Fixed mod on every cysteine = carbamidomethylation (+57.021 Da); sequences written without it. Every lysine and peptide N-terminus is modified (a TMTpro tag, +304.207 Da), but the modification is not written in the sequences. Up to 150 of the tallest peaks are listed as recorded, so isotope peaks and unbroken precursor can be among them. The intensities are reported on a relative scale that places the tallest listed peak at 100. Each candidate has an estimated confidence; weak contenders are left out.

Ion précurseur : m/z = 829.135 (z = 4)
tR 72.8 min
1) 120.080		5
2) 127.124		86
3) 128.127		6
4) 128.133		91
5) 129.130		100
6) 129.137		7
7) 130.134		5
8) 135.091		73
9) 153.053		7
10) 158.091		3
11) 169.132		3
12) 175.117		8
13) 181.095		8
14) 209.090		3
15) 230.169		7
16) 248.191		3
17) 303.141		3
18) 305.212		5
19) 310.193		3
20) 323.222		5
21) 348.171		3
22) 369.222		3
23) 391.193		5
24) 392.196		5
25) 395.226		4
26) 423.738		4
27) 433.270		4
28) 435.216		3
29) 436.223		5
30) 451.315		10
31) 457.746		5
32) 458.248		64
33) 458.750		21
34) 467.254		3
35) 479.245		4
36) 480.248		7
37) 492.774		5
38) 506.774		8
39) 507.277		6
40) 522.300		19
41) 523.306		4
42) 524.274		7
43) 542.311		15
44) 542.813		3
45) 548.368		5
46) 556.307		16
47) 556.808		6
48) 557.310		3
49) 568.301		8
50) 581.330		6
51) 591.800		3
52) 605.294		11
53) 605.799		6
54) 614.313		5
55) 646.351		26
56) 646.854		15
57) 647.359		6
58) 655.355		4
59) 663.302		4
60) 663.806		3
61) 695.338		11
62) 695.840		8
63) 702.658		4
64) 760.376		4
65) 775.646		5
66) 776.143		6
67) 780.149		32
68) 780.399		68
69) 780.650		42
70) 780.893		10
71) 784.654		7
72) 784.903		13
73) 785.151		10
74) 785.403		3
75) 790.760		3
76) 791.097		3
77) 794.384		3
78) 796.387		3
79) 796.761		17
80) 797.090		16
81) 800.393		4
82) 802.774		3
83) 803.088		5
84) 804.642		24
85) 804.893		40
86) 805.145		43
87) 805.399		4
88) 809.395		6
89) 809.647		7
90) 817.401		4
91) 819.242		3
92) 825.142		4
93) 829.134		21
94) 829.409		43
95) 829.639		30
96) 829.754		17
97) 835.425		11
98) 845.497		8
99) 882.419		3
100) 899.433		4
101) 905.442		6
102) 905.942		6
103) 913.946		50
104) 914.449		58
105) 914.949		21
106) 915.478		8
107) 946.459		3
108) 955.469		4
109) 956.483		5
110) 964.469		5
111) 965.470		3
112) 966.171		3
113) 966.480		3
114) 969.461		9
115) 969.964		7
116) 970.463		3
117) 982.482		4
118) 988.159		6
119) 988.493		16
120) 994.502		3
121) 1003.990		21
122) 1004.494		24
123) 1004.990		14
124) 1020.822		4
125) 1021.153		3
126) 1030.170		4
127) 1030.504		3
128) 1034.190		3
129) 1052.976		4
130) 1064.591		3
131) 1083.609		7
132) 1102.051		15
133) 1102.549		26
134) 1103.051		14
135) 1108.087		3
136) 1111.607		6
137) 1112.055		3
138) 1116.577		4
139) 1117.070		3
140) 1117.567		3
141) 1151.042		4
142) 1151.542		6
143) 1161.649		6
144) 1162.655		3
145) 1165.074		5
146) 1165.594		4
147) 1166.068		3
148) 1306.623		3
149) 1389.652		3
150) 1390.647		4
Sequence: RGEAAGS(ph)PVPTPPRS(ph)PAQEEPTDFLSR (75%); alternatively RGEAAGS(ph)PVPT(ph)PPRSPAQEEPTDFLSR (15%)
The site of the modification is ambiguous.
From protein: Bcl-2-like protein 12 (BCL2L12, Q9HB09)
Protein positions: 23-49
Protein's organism: Homo sapiens
Measured neutral mass: 3312.511 Da
Peak assignments (first sequence): 120.080 = immonium F, 127.124 = reporter ion, 128.127 = reporter ion, 128.133 = reporter ion, 129.130 = reporter ion, 129.137 = reporter ion, 130.134 = reporter ion, 158.091 = y1-NH3, 175.117 = y1, 305.212 = intact tag, 395.226 = b5 2+, 423.738 = b6 2+, 458.248 = b7-H3PO4 2+, 458.750 = b7-H3PO4 2+ iso1, 506.774 = b8-H3PO4 2+, 507.277 = b8-H3PO4 2+ iso1, 522.300 = y4, 523.306 = y4 iso1, 556.307 = b9-H3PO4 2+, 556.808 = b9-H3PO4 2+ iso1, 557.310 = b9-H3PO4 2+ iso2, 605.294 = b9 2+, 605.799 = b9 2+ iso1, 655.355 = b11-H3PO4 2+, 695.338 = y12 2+, 695.840 = y12 2+ iso1, 804.642 = prec-H3PO4 4+, 804.893 = prec-H3PO4 4+ iso1, 805.145 = prec-H3PO4 4+ iso2, 805.399 = prec-H3PO4 4+ iso3, 829.134 = prec 4+, 835.425 = y7, 946.459 = y8-H2O, 955.469 = y17-H3PO4 2+, 964.469 = y8, 965.470 = y8 iso1, 966.480 = y8 iso2, 1003.990 = y18-H3PO4 2+, 1004.494 = y18-H3PO4 2+ iso1, 1004.990 = y18-H3PO4 2+ iso2, 1052.976 = y18 2+, 1102.051 = y20-H3PO4 2+, 1102.549 = y20-H3PO4 2+ iso1, 1103.051 = y20-H3PO4 2+ iso2, 1111.607 = b9-H3PO4, 1151.042 = y20 2+, 1151.542 = y20 2+ iso1, 1389.652 = y12, 1390.647 = b11-NH3

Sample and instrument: The study's record names Homo sapiens and Bos taurus. Experimental condition: strain: Expi293; material: cell line tryptic peptides; treatment: pooled quench conditions; extract: phosphopeptide enriched (Zr IMAC); pooled channels: Tris, hydroxylamine, methylamine quench. Peptides were produced with trypsin as the protease. Data were collected with HCD fragmentation on Orbitrap Ascend.